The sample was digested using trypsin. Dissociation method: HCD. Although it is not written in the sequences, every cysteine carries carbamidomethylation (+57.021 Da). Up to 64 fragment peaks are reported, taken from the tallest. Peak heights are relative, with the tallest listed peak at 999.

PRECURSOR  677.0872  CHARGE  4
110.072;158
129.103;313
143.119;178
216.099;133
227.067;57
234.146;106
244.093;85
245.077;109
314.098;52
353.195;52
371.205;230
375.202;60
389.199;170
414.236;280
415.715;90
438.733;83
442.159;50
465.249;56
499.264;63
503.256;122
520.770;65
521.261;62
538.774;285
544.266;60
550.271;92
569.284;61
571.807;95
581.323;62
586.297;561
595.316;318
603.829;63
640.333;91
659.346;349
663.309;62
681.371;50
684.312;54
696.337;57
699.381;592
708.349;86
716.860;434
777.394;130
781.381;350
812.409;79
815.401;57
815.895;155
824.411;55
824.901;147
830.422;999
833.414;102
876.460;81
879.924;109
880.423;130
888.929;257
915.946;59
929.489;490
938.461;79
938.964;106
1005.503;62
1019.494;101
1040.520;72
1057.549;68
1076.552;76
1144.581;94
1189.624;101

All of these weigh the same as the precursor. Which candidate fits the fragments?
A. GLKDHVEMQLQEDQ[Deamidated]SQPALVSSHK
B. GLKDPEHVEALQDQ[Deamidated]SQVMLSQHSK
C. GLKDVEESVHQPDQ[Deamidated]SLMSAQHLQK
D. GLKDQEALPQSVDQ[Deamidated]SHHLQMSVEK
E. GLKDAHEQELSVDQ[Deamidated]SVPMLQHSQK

Option B: GLKDPEHVEALQDQ[Deamidated]SQVMLSQHSK.

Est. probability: 98%
Fragment matches: 110.072 -> immonium H, 129.103 -> y1-H2O, 143.119 -> a2, 216.099 -> int. SQ, 234.146 -> y2, 244.093 -> int. QD, 245.077 -> int. DQ[Deamidated], 353.195 -> y3-H2O, 371.205 -> y3, 389.199 -> b7++, 414.236 -> b4, 415.715 -> y7++, 438.733 -> b8++, 465.249 -> y8++, 499.264 -> y4, 503.256 -> b9++, 520.770 -> y9-NH3++, 521.261 -> b14+++, 538.774 -> b10++, 550.271 -> b15+++, 586.297 -> y5, 595.316 -> b11++, 640.333 -> b6, 659.346 -> b12++, 663.309 -> int. PEHVEA, 681.371 -> y6-H2O, 699.381 -> y6, 708.349 -> b13-NH3++, 716.860 -> b13++, 777.394 -> b7, 781.381 -> b14++, 812.409 -> y7-H2O, 815.401 -> y14++, 815.895 -> b15-H2O++, 824.901 -> b15++, 830.422 -> y7, 876.460 -> b8, 879.924 -> b16-H2O++, 880.423 -> b16-H2O++ 13C, 888.929 -> b16++, 929.489 -> y8, 938.461 -> b17++, 938.964 -> b17++ 13C, 1005.503 -> b9, 1040.520 -> y9-NH3, 1057.549 -> y9, 1144.581 -> y10, 1189.624 -> b11